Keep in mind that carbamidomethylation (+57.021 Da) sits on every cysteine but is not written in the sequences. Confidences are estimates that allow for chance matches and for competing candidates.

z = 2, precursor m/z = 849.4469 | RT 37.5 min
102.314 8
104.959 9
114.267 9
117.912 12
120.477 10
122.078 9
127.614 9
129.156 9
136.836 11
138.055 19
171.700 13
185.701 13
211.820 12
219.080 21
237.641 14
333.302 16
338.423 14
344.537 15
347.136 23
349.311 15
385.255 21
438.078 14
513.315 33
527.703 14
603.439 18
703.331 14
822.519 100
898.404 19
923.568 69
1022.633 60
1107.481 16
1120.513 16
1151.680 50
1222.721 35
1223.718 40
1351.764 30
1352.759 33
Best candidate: AM(+15.99)QEAEVTPLVQPIR [0.99]
Calculated monoisotopic mass: 1696.8818 Da
Error: -1.5 ppm
Intensity explained: 61%
Taxon: Prevotella intermedia
Observed mass: 1696.879 Da
Order taken from the database: A1-M2, P9-V11, P13-R15
Peak assignments:
219.080: b2
347.136: b3
385.255: y3
513.315: y4
822.519: y7
923.568: y8
1022.633: y9
1151.680: y10
1222.721: y11
1223.718: y11 13C
1351.764: y12
1352.759: y12 13C

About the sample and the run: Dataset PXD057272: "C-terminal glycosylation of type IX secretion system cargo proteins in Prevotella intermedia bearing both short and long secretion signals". The sample was prepared from Prevotella intermedia ATCC 25611 = DSM 20706. Sample conditions: strain: ATCC 25611; medium: brain-heart infusion and tryptic soy broth with hemin, vitamin K and cysteine; time: 24 h growth. The protease used was trypsin. Tandem mass spectra were obtained on Orbitrap Fusion Lumos.